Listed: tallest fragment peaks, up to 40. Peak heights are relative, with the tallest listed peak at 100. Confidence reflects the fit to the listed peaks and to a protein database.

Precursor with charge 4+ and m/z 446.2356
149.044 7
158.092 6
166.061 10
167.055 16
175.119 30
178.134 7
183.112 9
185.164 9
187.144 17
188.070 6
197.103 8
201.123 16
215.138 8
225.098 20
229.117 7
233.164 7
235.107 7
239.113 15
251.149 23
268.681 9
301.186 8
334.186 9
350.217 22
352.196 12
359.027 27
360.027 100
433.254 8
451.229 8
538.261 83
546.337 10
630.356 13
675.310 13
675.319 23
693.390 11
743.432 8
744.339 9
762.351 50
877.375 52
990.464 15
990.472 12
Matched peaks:
538.26	y4
877.38	y7
762.35	y6
175.12	y1
675.32	y5
251.15	LH internal
350.22	b3
225.10	SH internal
187.14	TL-CO internal
201.12	EV-CO internal
990.46	y8
239.11	HT internal
352.20	LHT internal
693.39	b6
546.34	b5-H2O
744.34	y6-H2O
185.16	a2
334.19	LHT-H2O internal
433.25	b4-H2O
215.14	TL internal
451.23	y3
197.10	SH-CO internal
229.12	EV internal
235.11	SF internal
158.09	y1-NH3
ID: VLHTLEVLDSHSFER
P(correct): 0.99
Other candidates: nothing close
Modifications: none
Chemical formula: C79H124N22O25
Monoisotopic mass: 1780.9108 Da
Precursor mass error: +1.4 ppm
Intensity explained: 66%
Backbone bonds with an ion: 9 of 14
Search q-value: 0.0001
Order taken from the database: V1-H3, T4-E6, F13-E14

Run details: The origin of the sample is Homo sapiens. Conditions of this sample: material: cells; extract: streptavidin pull-down of biotinylated proteins. Enzyme used for proteolysis: trypsin. Source instrument: Q Exactive HF. Fragment m/z values are singly charged equivalents where a charge could be assigned, and as recorded otherwise.